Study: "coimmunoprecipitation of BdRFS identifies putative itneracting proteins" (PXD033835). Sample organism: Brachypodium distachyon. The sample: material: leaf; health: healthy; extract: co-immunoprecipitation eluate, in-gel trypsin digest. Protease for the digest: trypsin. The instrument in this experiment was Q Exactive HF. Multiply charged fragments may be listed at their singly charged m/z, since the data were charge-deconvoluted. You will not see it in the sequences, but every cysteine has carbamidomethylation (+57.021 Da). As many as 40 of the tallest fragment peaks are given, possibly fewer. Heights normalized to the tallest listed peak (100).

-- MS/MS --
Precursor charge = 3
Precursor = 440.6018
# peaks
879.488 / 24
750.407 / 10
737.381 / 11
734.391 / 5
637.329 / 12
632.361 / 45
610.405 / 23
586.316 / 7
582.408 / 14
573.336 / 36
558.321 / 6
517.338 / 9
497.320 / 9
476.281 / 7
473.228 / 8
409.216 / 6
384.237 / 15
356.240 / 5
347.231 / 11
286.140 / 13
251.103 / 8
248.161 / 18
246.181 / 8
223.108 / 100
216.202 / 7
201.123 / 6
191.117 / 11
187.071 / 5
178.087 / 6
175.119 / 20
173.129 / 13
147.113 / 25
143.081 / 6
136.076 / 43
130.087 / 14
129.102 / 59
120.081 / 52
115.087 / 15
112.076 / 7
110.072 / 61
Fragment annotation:
* 175.119 = y1
* 476.281 = y4
* 573.336 = y5
* 384.237 = b4
* 497.320 = b5
* 610.405 = b6
* 356.240 = a4
* 582.408 = a6
* 286.140 = int. PTS
* 110.072 = imm(H)
Candidate: RAGVLLHPTSLR
Est. probability: 99%
PTMs: none | Calculated monoisotopic mass: 1318.7834 Da | Intensity explained: 27% | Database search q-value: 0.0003 | Protein match: 4-alpha-glucanotransferase (LOC100839794, A0A0Q3GVX8) | Organism: Brachypodium distachyon | Measured neutral mass: 1318.784 Da | Residues whose order the peaks leave open: R1-V4, T9-L11